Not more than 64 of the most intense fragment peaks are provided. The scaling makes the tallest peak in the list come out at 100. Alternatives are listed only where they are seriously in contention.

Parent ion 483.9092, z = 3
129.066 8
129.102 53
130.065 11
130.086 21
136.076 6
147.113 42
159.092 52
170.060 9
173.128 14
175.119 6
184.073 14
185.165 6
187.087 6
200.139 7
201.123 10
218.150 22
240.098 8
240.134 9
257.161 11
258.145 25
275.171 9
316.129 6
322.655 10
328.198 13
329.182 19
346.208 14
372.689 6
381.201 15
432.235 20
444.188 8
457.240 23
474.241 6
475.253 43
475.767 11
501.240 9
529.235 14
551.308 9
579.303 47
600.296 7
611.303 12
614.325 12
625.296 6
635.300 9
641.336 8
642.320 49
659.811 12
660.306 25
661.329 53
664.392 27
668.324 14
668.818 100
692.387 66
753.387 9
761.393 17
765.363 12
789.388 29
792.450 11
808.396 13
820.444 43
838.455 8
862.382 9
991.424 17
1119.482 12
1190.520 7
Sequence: IN[+0.9840]REQFWEQAK
Certainty: high, 95%
Theoretical neutral mass: 1448.7048 Da; Matched intensity: 57%; Backbone bonds with an ion: 8 of 10; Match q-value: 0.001; Taxon: Homo sapiens; Observed mass: 1448.706 Da; Order not shown by the fragments: R3-Q5
What each peak is: [(129.102, "y1-H2O+"), (130.086, "y1-NH3+"), (147.113, "y1+"), (159.092, "immonium W"), (200.139, "y2-H2O+"), (201.123, "a2+"), (218.150, "y2+"), (316.129, "int WE"), (322.655, "y5-NH3++"), (328.198, "y3-H2O+"), (329.182, "y3-NH3+"), (346.208, "y3+"), (444.188, "int WEQ"), (457.240, "y4-H2O+"), (475.253, "y4+"), (529.235, "int N[+0.9840]REQ"), (611.303, "y9++"), (614.325, "a5+"), (625.296, "b5-NH3+"), (642.320, "b5+"), (659.811, "y10-H2O++"), (660.306, "y10-NH3++"), (661.329, "y5+"), (668.818, "y10++"), (761.393, "a6+"), (789.388, "b6+"), (808.396, "y6+")]

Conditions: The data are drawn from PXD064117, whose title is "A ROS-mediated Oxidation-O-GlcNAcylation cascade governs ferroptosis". This sample is of Homo sapiens origin. FOXK2 immunoprecipitates digested by S-Trap with trypsin/LysC; OGT gel bands in-gel trypsin digested, C8 ZipTip cleanup. nanoAcquity UPLC C18 nanoLC on Orbitrap Fusion Lumos; HCD-product-dependent EThcD for FOXK2, HCD for OGT. Proteins were subjected to digestion with trypsin. How were the spectra acquired? On Orbitrap Fusion Lumos, using HCD.